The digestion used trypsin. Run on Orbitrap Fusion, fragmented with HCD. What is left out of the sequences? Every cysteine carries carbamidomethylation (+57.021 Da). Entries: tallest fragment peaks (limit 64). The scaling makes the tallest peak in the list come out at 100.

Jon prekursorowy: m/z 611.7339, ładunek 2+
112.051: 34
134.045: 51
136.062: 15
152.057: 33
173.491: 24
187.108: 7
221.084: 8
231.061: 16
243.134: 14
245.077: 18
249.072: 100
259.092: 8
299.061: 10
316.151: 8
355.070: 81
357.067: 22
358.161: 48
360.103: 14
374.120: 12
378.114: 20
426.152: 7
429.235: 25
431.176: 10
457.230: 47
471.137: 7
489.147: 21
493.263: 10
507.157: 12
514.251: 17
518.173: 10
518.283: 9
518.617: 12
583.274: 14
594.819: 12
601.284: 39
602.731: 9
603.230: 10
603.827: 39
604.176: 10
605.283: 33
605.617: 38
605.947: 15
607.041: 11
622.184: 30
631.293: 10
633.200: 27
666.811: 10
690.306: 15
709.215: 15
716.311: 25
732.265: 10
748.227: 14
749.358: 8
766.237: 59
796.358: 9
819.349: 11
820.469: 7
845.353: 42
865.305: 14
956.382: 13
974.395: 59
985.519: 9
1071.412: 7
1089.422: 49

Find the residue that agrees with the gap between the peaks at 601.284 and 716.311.
A gap of 115.027 fits aspartate (D), residue mass 115.027.

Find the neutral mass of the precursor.
The expression (m/z − 1.00728) × 2 evaluates to 1221.453 Da.

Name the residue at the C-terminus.
D (aspartate).

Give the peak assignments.
134.05 y1, 249.07 y2, 378.11 y3, 507.16 y4, 622.18 y5, 709.22 y6, 766.24 y7, 865.31 y8, 243.13 b2, 358.16 b3, 457.23 b4, 514.25 b5, 601.28 b6, 716.31 b7, 845.35 b8, 974.40 b9, 1089.42 b10, 231.06 y2-H2O, 360.10 y3-H2O, 489.15 y4-H2O, 604.18 y5-H2O, 748.23 y7-H2O, 583.27 b6-H2O, 956.38 b9-H2O, 1071.41 b10-H2O, 429.24 a4, 602.73 parent-H2O++, 245.08 int ED, 259.09 int EE, 374.12 int DEE, 603.23 parent-H2O++ isotope

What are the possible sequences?
IEDVGSDEEDD
P(correct): 0.99
Next best: none

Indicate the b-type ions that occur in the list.
b2, b3, b4, b5, b6, b7, b8, b9 and b10.

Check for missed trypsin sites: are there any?
No site was missed.